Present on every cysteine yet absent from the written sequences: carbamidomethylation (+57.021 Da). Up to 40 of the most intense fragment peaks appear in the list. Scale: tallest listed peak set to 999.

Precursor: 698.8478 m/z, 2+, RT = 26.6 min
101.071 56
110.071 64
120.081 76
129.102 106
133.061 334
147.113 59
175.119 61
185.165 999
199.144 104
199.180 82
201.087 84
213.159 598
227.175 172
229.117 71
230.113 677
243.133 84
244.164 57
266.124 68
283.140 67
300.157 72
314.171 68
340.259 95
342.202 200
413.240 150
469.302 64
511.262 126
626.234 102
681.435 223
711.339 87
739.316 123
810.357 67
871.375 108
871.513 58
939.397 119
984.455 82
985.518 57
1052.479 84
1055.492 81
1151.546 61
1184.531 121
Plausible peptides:
1) LVEALCAEHQIN 0.99
Explained intensity: 57%; Cleavages seen: 8 of 11; Protein: Small ribosomal subunit protein eS12 (RPS12, P25398); Position in protein: 64-75; Precursor neutral mass: 1395.681 Da; Specificity: one end was not made by the enzyme
Fragment assignments:
101.071  imm Q
110.071  imm H
133.061  y_1
185.165  a_2
201.087  internal EA
213.159  b_2
229.117  y_2-17
266.124  internal HQ
300.157  internal VEA
314.171  internal EAL
342.202  b_3
413.240  b_4
511.262  y_4
711.339  y_6
871.375  y_7
984.455  y_8
1055.492  y_9
1151.546  b_10
1184.531  y_10

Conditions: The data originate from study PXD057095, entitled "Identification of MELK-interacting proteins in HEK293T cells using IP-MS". The sample was obtained from Homo sapiens. The study looks for actin-binding proteins that interact with the kinase MELK, which supports coronavirus infection by stabilising the actin cytoskeleton. HEK293T cells were transfected with FLAG-tagged MELK or an empty vector, and anti-FLAG co-immunoprecipitates were identified by mass spectrometry. Sample details: strain: HEK293T; material: cell lysate; extract: anti-FLAG immunoprecipitate, 3×FLAG peptide eluate; time: 48 h after transfection. Digestion protease: trypsin. Acquisition: HCD on Q Exactive HF.